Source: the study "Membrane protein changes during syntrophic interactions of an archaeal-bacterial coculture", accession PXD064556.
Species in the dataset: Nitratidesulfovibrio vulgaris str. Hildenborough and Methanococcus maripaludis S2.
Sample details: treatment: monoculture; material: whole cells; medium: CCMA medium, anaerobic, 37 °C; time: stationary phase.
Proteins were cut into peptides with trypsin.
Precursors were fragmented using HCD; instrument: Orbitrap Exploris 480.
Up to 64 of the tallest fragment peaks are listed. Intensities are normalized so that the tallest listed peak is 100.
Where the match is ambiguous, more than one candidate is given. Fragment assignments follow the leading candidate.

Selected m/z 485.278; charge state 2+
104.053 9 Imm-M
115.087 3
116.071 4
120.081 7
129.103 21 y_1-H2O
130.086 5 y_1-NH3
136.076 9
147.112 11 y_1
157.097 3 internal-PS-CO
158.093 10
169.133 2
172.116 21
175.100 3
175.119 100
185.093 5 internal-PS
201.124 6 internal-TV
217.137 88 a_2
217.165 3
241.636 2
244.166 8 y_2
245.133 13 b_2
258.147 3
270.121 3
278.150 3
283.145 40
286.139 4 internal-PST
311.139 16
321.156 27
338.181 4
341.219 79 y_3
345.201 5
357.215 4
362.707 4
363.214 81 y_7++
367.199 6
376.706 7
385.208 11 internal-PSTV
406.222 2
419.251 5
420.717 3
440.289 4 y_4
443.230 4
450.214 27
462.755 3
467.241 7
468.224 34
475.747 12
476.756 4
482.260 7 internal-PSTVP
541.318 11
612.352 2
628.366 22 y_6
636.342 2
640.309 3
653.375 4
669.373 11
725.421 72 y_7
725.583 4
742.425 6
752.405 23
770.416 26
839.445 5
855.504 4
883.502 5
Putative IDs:
* MIPSTVPPK, probability 99%
Mods: none
Chemical formula: C44H76N10O12S
Explained intensity: 48%
Bond coverage: 6 of 8
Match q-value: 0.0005
Species: Methanococcus maripaludis